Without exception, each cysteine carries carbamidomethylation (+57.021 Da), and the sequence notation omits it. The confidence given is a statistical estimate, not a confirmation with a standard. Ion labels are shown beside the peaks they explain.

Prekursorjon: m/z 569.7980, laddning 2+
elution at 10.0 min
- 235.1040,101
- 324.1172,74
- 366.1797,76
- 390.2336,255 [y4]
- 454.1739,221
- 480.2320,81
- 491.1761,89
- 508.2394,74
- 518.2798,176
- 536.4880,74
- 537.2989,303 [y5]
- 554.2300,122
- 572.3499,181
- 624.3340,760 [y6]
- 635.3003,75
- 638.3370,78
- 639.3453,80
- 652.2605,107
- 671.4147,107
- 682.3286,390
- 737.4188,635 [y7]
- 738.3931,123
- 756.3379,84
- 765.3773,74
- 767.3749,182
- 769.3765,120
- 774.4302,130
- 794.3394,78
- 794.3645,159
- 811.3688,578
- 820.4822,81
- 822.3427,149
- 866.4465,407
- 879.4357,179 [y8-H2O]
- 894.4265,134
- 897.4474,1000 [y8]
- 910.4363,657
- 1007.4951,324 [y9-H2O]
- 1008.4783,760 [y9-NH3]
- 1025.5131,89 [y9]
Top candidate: LQCLSFSGVK
Probability correct: 99%
Mods: only the fixed ones; Formula: C50H83N13O15S; Theoretical neutral mass: 1137.5852 Da; Explained intensity: 46%; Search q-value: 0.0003; Protein: Intraflagellar transport protein 122 homolog (Ift122, Q6NWV3); Taxon: Mus musculus; Observed mass: 1137.581 Da; Stretches of unproven order: S7-K10

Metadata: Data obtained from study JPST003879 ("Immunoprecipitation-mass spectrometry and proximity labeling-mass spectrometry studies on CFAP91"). Taxon: Mus musculus. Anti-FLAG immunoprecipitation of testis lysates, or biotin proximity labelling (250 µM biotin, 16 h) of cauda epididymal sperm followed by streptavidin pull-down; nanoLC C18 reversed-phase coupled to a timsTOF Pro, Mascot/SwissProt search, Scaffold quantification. Sample conditions: method: nanoLC-MS/MS, timsTOF Pro. Digestion of the proteins employed trypsin.